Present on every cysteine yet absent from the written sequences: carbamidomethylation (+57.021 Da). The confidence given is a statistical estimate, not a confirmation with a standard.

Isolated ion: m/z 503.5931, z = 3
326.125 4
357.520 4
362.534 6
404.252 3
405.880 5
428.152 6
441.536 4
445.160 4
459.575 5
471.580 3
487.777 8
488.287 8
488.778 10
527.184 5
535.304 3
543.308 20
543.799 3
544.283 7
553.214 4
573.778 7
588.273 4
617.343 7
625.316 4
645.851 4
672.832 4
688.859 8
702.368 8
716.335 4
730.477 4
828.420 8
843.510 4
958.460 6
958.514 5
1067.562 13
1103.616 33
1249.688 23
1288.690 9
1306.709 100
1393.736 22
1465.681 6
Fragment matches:
843.510  y7
487.777  y8++ +M
1249.688  y10 +FQ
1306.709  y11 +G
1393.736  y12 +S
543.308  y9-NH3++
688.859  y12-NH3++
672.832  b12-H2O++
Leading candidate: DSGFQMNQLRGKK
Assignment confidence: good
Calculated mass: 1507.7565 Da
Precursor mass error: +0.6 ppm
Cleavages seen: 5 of 12
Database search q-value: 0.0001
Measured neutral mass: 1507.757 Da

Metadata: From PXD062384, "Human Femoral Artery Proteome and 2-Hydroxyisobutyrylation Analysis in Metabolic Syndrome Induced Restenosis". Organism of origin: Homo sapiens. Protease for the digest: trypsin. What were the spectra measured on? timsTOF Pro. Where isotope peaks gave a fragment's charge, it was converted to its singly charged m/z.